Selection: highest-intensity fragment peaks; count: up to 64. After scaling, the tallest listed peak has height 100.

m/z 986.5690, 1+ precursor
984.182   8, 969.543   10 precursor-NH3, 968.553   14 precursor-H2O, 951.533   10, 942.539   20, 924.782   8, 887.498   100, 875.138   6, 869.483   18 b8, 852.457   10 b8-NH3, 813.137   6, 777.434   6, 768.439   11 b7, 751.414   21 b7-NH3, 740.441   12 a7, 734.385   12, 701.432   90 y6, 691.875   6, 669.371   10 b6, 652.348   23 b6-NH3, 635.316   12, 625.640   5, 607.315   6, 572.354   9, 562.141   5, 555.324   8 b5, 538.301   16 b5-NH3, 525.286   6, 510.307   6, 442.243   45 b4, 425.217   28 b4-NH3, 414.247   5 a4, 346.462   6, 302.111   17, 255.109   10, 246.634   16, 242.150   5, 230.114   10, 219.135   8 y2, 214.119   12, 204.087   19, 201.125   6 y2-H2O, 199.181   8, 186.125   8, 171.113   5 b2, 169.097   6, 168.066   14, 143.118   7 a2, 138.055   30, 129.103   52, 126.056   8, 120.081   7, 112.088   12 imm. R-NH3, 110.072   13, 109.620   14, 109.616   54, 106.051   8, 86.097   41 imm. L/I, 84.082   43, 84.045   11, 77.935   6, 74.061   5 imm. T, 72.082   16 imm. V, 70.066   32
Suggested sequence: GLDRLNVTV (99%)
Chemical formula: C42H75N13O14 | Calculated monoisotopic mass: 985.5556 Da | Error: +6.2 ppm | Cleavages seen: 7 of 8 | From protein: Hexokinase-1 (HK1, P19367) | Location: 850-858 | Organism: Homo sapiens | Observed mass: 985.562 Da

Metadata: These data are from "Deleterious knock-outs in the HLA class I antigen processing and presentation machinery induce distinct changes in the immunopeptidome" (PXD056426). Sample source (organism): Homo sapiens. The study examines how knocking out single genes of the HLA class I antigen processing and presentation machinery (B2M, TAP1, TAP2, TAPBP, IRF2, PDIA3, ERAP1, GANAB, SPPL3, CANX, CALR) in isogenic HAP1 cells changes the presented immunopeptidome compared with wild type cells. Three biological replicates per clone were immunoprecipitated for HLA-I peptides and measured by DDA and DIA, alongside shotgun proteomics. The workflow contained no protease digestion step. Spectra were recorded on Q Exactive HF using HCD fragmentation.